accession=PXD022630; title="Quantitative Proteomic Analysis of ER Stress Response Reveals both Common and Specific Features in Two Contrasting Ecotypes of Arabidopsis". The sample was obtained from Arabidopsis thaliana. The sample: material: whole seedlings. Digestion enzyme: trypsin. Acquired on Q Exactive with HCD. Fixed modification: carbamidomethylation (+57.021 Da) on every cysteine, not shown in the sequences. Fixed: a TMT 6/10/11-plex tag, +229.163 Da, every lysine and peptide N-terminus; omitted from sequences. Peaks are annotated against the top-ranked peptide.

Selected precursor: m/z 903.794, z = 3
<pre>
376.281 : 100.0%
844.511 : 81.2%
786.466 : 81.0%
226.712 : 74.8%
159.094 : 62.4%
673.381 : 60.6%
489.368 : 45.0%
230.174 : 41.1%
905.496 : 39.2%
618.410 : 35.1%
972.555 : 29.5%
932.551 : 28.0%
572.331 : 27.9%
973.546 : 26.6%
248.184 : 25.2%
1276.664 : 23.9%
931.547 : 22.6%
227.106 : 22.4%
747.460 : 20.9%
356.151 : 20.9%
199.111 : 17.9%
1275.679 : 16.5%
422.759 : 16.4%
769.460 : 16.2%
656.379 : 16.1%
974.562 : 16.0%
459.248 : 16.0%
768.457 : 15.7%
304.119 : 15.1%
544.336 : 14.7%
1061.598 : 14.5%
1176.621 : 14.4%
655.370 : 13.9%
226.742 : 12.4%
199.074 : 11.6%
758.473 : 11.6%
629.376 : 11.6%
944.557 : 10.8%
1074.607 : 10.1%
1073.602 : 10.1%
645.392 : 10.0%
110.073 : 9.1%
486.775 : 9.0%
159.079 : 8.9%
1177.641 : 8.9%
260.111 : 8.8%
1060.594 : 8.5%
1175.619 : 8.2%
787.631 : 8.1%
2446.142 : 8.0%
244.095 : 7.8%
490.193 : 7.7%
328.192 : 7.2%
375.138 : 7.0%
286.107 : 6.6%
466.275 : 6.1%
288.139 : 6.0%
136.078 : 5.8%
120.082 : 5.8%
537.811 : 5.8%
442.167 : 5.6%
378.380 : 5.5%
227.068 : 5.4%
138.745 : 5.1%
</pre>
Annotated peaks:
mz,ion
376.281,y1 +K
489.368,y2 +I
618.410,y3 +E
747.460,y4 +E
844.511,y5 +P
422.759,y5 2+
931.547,y6 +S
466.275,y6 2+
1060.594,y7 +E
1175.619,y8 +D
459.248,b2 +DN
572.331,b3 +L
673.381,b4 +T
786.466,b5 +L
972.555,b6 +W
1073.602,b7 +T
1275.679,b9 +SD
655.370,b4-H2O
768.457,b5-H2O
544.336,a3
645.392,a4
758.473,a5
944.557,a6
199.111,internal PE-CO
227.106,internal PE
244.095,internal QD
260.111,internal MQ
286.107,internal TSD-H2O
288.139,internal WT
304.119,internal TSD
356.151,internal PEE
375.138,internal DMQ
490.193,internal WTSD
159.094,imm(W)
230.174,tag ion
973.546,b6 isotope
974.562,b6 2nd isotope
1074.607,b7 isotope
1276.664,b9 isotope
Putative peptide: DNLTLWTSDMQDESPEEIK, probability 99%
Elemental formula: C111[13C]8H187N25[15N]2O42S; Theoretical neutral mass: 2708.3257 Da; Share of listed intensity explained: 73%; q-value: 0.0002